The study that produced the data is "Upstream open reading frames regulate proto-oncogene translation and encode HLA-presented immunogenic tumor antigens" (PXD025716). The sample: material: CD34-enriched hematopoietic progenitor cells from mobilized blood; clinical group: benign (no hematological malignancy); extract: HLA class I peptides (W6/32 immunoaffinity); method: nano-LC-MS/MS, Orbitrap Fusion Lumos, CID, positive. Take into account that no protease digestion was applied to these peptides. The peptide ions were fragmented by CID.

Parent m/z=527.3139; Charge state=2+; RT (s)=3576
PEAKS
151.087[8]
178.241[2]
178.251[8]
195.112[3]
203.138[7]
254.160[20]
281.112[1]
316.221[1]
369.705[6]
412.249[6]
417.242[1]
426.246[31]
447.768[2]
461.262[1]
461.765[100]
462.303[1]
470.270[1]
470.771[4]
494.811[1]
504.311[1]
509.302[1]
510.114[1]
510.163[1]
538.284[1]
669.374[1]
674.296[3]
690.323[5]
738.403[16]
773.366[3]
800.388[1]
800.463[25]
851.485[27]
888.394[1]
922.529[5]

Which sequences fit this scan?
RPHFSIIAI (confidence 0.99)

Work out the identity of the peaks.
203.138: y2
254.160: b2
316.221: y3
369.705: b6^2
417.242: b7-18^2
426.246: b7^2
461.765: b8^2
538.284: b4
738.403: b6
800.463: y7
851.485: b7
922.529: b8